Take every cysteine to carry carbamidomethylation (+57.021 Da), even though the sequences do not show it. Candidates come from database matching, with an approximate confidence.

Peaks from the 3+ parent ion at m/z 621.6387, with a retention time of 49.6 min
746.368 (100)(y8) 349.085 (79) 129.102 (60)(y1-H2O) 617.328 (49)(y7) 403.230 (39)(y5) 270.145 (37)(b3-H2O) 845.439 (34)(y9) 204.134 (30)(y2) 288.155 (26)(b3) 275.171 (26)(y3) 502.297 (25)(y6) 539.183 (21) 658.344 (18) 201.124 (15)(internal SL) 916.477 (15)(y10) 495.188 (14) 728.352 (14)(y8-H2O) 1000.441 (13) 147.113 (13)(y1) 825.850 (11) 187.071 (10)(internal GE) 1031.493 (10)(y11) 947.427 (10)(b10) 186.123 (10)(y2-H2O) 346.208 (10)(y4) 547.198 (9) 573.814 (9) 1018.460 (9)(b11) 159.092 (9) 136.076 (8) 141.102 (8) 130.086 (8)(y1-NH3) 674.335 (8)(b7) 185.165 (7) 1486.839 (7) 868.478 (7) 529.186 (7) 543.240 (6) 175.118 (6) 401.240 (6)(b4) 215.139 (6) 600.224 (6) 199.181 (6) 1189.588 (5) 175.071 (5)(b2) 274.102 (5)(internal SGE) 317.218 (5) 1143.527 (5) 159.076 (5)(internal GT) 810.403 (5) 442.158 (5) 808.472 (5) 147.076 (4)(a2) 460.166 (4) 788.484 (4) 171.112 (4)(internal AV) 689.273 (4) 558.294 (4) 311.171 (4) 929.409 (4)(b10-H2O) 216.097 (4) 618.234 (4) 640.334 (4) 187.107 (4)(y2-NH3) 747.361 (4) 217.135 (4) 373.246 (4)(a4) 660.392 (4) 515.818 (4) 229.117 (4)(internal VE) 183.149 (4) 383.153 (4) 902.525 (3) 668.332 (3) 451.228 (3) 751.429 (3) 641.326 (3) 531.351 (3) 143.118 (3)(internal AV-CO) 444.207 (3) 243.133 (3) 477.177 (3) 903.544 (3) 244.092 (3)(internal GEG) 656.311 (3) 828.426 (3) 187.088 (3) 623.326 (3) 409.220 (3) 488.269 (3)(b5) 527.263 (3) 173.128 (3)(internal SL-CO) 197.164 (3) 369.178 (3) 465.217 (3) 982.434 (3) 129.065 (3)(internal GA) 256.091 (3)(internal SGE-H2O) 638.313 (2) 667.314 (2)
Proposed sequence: SSLLSGEGTDAVEDVGAAGK - 99%
Modified residues: none; Precursor error: +2.0 ppm; Explained intensity: 60%; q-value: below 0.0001; Protein's organism: Sordaria macrospora; Measured neutral mass: 1861.894 Da

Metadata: Species sampled: Sordaria macrospora. Conditions of this sample: strain: R19027 (wild type); genotype: wild type; genome: PRJNA391581; material: mycelium; time: 7 days; medium: BMM liquid medium; method: trypsin digestion, pH 8. Digestion of the proteins employed trypsin.